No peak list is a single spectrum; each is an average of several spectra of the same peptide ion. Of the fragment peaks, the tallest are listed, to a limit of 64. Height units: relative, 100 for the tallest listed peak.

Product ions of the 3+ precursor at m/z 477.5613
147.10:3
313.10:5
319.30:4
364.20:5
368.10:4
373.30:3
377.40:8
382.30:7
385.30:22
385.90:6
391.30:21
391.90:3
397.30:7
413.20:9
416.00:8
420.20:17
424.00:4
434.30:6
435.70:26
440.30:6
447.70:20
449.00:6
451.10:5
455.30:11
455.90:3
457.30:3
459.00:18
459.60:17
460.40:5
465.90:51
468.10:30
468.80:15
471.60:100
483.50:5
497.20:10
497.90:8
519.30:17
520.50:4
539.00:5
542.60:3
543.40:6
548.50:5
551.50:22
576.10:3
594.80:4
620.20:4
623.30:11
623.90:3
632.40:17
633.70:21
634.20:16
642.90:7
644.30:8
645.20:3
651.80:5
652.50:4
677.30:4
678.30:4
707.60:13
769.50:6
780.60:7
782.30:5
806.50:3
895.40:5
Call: QGGSC(cam)ATHIVTGDK - 0.99
Modifications: carbamidomethylation on C5
Calculated monoisotopic mass: 1429.6620 Da
Bond coverage: 11 of 13
From protein: Zinc-type alcohol dehydrogenase-like protein C16A3.02c (SPBC16A3.02c, O42909)
Location: 116-129
Order taken from the database: C5-A6, G12-D13
Fragment matches: y1 147.10 | y3 319.30 | y4 420.20 | y5 519.30 | y6 632.40 | y7 769.50 | y7(2+) 385.30 | y8(2+) 435.70 | y10(2+) 551.50 | y11(2+) 594.80 | y12(2+) 623.30 | y12(3+) 416.00 | y13(2+) 651.80 | b4-NH3 313.10 | b9-H2O(2+) 447.70 | b10-H2O(2+) 497.20 | b13-H2O(2+) 633.70

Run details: The sample material stems from Schizosaccharomyces pombe. Fragmentation = CID. Low-resolution MS/MS; allow 0.5 m/z on fragment masses.